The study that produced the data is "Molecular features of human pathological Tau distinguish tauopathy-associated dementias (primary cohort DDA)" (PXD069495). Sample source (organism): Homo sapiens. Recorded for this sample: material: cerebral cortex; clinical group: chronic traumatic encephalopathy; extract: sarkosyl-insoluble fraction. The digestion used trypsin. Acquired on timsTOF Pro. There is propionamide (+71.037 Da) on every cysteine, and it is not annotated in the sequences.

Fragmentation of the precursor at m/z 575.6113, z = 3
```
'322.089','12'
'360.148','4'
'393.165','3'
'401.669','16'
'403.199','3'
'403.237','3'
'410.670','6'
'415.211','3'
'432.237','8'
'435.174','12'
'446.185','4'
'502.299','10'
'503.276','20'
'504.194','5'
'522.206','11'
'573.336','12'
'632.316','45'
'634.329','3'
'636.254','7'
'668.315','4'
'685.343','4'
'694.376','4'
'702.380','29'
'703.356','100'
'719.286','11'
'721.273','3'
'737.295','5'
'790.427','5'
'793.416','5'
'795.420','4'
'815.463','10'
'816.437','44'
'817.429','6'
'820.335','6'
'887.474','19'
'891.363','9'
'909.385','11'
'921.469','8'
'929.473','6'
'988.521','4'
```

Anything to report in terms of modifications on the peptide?
Yes: oxidation on M2.

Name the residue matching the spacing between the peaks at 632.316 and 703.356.
Gap: 71.040 | Match: alanine (A) | Residue mass: 71.037

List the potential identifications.
CM[+15.9949]LSNTTAIAEAWAR (confidence 99%)

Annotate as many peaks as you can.
322.089 b2, 415.211 y3-NH3, 432.237 y3, 435.174 b3, 503.276 y4, 504.194 b4-H2O, 522.206 b4, 632.316 y5, 636.254 b5, 685.343 y6-H2O, 703.356 y6, 719.286 b6-H2O, 737.295 b6, 816.437 y7, 820.335 b7-H2O, 887.474 y8, 891.363 b8-H2O, 909.385 b8, 988.521 y9

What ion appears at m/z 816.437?
Identity of m/z 816.437: y7 - the last 7 residues (IAEAWAR), charge 1+.